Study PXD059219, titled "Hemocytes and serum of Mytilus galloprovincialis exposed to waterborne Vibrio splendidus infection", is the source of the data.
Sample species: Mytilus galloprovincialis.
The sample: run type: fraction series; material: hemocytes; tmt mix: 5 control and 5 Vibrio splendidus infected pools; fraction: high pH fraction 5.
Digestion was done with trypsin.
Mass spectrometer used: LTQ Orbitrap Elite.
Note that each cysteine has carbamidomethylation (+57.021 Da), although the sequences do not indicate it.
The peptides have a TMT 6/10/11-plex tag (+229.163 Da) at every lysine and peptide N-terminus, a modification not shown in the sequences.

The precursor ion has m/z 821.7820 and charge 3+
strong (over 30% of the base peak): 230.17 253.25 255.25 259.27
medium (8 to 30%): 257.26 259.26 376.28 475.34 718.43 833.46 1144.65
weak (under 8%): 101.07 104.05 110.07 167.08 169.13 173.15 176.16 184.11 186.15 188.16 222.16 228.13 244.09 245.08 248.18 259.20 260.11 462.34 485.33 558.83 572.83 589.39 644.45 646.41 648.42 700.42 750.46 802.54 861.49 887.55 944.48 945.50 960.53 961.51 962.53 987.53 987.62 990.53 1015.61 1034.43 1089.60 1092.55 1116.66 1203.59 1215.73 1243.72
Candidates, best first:
  GKWGQEVQMQDENVK (confident, 99%)
Formula: C99[13C]12H178N25[15N]3O32S
Theoretical neutral mass: 2462.3196 Da
Precursor error: +1.8 ppm
Intensity explained: 36%
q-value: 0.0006
Organism: Mytilus galloprovincialis
Annotated peaks: Imm-Q (101.07) | Imm-M (104.05) | cleaved tag (230.17) | a1 (259.20) | y1 (376.28) | y2 (475.34) | b6++ (572.83) | y3 (589.39) | b2 (644.45) | y4-H2O (700.42) | y4 (718.43) | a3 (802.54) | y5 (833.46) | b4 (887.55) | y6-NH3 (944.48) | y6 (961.51) | a5 (987.62) | b5 (1015.61) | y7 (1092.55) | a6 (1116.66) | b6 (1144.65) | y8-NH3 (1203.59) | a7 (1215.73) | b7 (1243.72)